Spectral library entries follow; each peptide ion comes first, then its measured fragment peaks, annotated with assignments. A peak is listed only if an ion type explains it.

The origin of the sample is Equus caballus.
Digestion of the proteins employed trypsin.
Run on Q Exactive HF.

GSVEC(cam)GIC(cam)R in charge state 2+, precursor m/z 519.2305
mz[175.119]=25 (y_1)
mz[226.119]=26 (b_3-H2O)
mz[335.151]=15 (y_2)
mz[505.256]=52 (y_4)
mz[665.288]=100 (y_5)
mz[794.329]=55 (y_6)
Confidence: almost certain, 99%

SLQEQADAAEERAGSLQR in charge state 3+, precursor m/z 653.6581
mz[143.082]=2 (int AA)
mz[158.093]=4 (y_1-NH3)
mz[159.077]=3 (int AD-CO)
mz[173.129]=100 (a_2)
mz[175.119]=31 (y_1)
mz[187.073]=2 (int AD)
mz[201.088]=2 (int AE)
mz[201.124]=24 (b_2)
mz[230.114]=6 (int QE-CO)
mz[240.099]=13 (int QE-H2O)
mz[240.135]=5 (int GSL-H2O)
mz[242.151]=7 (int LQ)
mz[258.109]=20 (int QE)
mz[258.146]=7 (int GSL)
mz[286.152]=2 (y_2-NH3)
mz[301.188]=5 (a_3)
mz[303.178]=2 (y_2)
mz[311.172]=2 (b_3-H2O)
mz[329.182]=8 (b_3)
mz[368.158]=4 (int QEQ-H2O)
mz[386.169]=4 (int QEQ)
mz[394.231]=2 (y_7(2+))
mz[458.229]=2 (b_4)
mz[458.752]=9 (y_8(2+))
mz[558.792]=2 (y_10(2+))
mz[560.318]=7 (y_5)
mz[594.311]=25 (y_11(2+))
mz[631.355]=10 (y_6)
mz[651.827]=10 (y_12(2+))
mz[687.344]=12 (y_13(2+))
mz[742.370]=2 (y_14-H2O(2+))
mz[742.863]=6 (y_14-NH3(2+))
mz[751.372]=6 (y_14(2+))
mz[770.425]=4 (y_7-NH3)
mz[806.889]=4 (y_15-H2O(2+))
mz[815.895]=17 (y_15(2+))
mz[870.922]=2 (y_16-H2O(2+))
mz[871.412]=9 (y_16-NH3(2+))
mz[879.927]=7 (y_16(2+))
mz[899.469]=6 (y_8-NH3)
mz[1028.511]=5 (y_9-NH3)
mz[1099.548]=6 (y_10-NH3)
mz[1170.585]=2 (y_11-NH3)
mz[1285.613]=2 (y_12-NH3)
Confidence: almost certain, 99%

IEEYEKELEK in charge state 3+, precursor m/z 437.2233
mz[130.087]=50 (y_1-NH3)
mz[136.076]=100 (Y immonium)
mz[147.113]=55 (y_1)
mz[215.140]=43 (a_2)
mz[225.124]=6 (b_2-H2O)
mz[243.135]=22 (b_2)
mz[258.146]=35 (y_2-H2O)
mz[276.156]=15 (y_2)
mz[369.177]=9 (int EKE-H2O)
mz[387.186]=4 (int EKE)
mz[388.220]=43 (y_6(2+))
mz[389.240]=11 (y_3)
mz[500.273]=18 (y_4-H2O)
mz[518.282]=13 (y_4)
mz[775.421]=16 (y_6)
mz[938.479]=18 (y_7)
Confidence: almost certain, 99%

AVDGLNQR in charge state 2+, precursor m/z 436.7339
mz[143.118]=100 (a_2)
mz[171.113]=21 (b_2)
mz[175.120]=20 (y_1)
mz[215.103]=5 (int VD)
mz[303.180]=4 (y_2)
mz[400.194]=5 (y_3-NH3)
mz[417.222]=17 (y_3)
mz[587.328]=62 (y_5)
mz[685.327]=3 (y_6-NH3)
mz[702.355]=69 (y_6)
Confidence: almost certain, 99%

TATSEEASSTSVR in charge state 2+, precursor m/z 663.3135
mz[145.097]=100 (a_2)
mz[173.093]=60 (b_2)
mz[175.119]=24 (y_1)
mz[636.332]=73 (y_6)
mz[707.369]=65 (y_7)
mz[836.410]=60 (y_8)
mz[965.453]=63 (y_9)
mz[1052.485]=70 (y_10)
mz[1153.534]=23 (y_11)
Confidence: almost certain, 99%